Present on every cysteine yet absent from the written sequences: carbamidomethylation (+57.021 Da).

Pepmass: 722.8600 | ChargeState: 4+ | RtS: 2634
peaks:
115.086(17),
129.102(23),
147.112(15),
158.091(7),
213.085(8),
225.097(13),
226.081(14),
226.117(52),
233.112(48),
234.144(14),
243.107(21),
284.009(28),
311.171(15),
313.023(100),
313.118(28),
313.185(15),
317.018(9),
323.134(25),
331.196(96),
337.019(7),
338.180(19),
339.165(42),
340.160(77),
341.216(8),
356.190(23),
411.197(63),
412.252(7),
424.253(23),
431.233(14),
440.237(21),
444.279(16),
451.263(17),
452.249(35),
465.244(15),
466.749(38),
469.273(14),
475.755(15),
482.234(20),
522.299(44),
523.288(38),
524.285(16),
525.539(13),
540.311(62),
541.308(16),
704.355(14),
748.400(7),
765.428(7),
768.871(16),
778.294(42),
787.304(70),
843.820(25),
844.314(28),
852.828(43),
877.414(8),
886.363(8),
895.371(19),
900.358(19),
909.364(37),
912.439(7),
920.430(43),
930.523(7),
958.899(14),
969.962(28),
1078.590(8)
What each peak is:
129.102  y1-H2O
147.112  y1
225.097  b2-H2O
226.081  b2-NH3
234.144  y2
243.107  b2
313.185  y3-H2O
331.196  y3
338.180  b3-H2O
339.165  b3-NH3
340.160  internal PQN
341.216  internal NLL
356.190  b3
411.197  internal APQN
412.252  internal NLLA
444.279  y4
451.263  b4-H2O
452.249  b4-NH3
469.273  b4
522.299  b5-H2O
523.288  b5-NH3
540.311  b5
704.355  y12++
748.400  b7-NH3
765.428  b7
768.871  y13++
920.430  y16++
930.523  y8
969.962  y17++
Sequences that fit:
1. QNLLAPQNAVSSEETNDFKQETLPSK (99%)
Modified residues: none | Precursor mass error: -3.1 ppm | Intensity explained: 48% | Bonds covered: 14 of 25 | Protein: Osteopontin (SPP1, P10451) | Location: 52-77 | Organism: Homo sapiens | Precursor neutral mass: 2887.411 Da | Stretches of unproven order: Q1-N2, P6-Q7, N8-A9, S11-E13, T15-F18, K19-T22

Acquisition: The sample originates from Homo sapiens. The digesting enzyme was trypsin. Tandem mass spectra were obtained by HCD.